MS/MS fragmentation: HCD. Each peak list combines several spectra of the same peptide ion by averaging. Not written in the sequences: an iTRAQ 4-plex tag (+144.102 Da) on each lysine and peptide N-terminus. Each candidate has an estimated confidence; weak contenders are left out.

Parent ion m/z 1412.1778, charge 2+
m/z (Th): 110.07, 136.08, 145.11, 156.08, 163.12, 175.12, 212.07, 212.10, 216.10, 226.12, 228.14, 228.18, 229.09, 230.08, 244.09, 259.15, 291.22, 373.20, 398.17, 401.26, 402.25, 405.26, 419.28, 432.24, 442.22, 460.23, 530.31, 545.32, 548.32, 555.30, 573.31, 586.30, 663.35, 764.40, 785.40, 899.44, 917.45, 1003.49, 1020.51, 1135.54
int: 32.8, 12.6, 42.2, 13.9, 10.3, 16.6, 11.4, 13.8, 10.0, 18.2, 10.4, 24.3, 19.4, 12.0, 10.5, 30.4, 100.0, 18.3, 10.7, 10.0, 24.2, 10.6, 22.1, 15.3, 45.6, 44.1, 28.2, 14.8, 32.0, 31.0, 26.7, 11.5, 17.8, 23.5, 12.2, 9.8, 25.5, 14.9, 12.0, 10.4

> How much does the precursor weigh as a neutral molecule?
Multiplying (m/z − 1.00728) by 2 gives a neutral mass of 2822.341 Da.

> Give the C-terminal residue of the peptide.
That is lysine (K).

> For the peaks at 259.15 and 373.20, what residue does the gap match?
Spacing 114.05 -> asparagine (N), residue mass 114.04.

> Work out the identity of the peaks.
y1 +K (291.22), y2 +Q (419.28), y3 +E (548.32), y4 +D (663.35), y5 +T (764.40), y7 +QQ (1020.51), y8 +D (1135.54), b1 +N (259.15), b2 +N (373.20), b3 +S (460.23), b4 +L (573.31), b7 +ETN (917.45), y2-H2O (401.26), y2-NH3 (402.25), y3-H2O (530.31), y7-NH3 (1003.49), b3-H2O (442.22), b4-H2O (555.30), b6-H2O (785.40), b7-H2O (899.44), a3 (432.24), a4 (545.32), internal-TN (216.10), internal-NI (228.14), internal-ND (230.08), internal-DQ (244.09), whole tag (145.11)

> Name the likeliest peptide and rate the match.
NNSLETNITNDTNLDQQTDEQK, probability 99%

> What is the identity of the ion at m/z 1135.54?
The ion y8 accounts for m/z 1135.54: the last 8 residues (DQQTDEQK), charge 1+.

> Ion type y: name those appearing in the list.
y1, y2, y3, y4, y5, y7 and y8.

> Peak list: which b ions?
b1, b2, b3, b4 and b7.